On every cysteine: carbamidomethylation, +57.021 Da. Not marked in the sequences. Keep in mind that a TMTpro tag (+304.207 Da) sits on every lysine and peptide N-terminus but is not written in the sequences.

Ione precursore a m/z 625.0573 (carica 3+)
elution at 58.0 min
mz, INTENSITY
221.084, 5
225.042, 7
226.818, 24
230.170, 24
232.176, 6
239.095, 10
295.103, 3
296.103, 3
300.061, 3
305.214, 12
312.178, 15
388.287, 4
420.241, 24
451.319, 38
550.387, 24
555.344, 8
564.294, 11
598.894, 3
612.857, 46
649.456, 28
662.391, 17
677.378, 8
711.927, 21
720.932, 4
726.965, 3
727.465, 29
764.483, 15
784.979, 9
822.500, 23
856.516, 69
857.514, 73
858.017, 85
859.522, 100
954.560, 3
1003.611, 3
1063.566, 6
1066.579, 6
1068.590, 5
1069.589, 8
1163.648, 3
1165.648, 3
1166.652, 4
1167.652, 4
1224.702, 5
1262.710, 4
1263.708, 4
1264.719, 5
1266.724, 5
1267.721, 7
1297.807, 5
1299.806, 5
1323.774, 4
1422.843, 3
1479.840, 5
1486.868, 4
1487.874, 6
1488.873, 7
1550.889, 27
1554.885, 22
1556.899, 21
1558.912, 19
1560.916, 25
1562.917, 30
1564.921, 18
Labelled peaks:
  451.319 y1
  550.387 y2
  649.456 y3
  764.483 y4
  598.894 y5^2
  727.465 y8^2
  420.241 b1
  564.294 b3
  677.378 b4
  555.344 b5^2
  1224.702 b6
  612.857 b6^2
  1323.774 b7
  662.391 b7^2
  1422.843 b8
  711.927 b8^2
  305.214 tag ion
Peptide call: DGSLKDVVK (99%)
PTMs: only the fixed ones
Chemical formula: C65[13C]21H148N14[15N]6O24
Intensity explained: 29%
Cleavages seen: 7 of 8
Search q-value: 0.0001
Source protein: 5'-nucleotidase (Bd3551, Q6MHJ1)
Observed mass: 1872.150 Da
Residues whose order the peaks leave open: G2-S3

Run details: The sample is from Bdellovibrio bacteriovorus HD100. The protease used was trypsin. The peptides were measured on Orbitrap Fusion Lumos.